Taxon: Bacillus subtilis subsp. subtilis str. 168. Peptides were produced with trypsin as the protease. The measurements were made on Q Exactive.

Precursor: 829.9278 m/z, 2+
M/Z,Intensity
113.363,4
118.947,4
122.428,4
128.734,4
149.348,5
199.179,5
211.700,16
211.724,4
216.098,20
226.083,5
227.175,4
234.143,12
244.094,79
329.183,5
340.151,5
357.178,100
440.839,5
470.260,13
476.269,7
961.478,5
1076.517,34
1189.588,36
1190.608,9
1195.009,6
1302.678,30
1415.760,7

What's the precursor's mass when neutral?
Neutral mass: 1657.841 Da; formula: (m/z − 1.00728) × 2.

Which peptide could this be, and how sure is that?
NELLLDDLQELESK - near certain

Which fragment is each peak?
y2 at 234.14, y4 at 476.27, y8 at 961.48, y9 at 1076.52, y10 at 1189.59, y11 at 1302.68, y12 at 1415.76, b2 at 244.09, b3 at 357.18, b4 at 470.26, b2-H2O at 226.08, b3-NH3 at 340.15, a2 at 216.10, a3 at 329.18, internal LL-CO at 199.18, internal LL at 227.18

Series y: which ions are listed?
y2, y4, y8, y9, y10, y11 and y12.

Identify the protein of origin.
Uncharacterized protein YydD (yydD, Q45598), residues 551 to 564.

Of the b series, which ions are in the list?
b2, b3 and b4.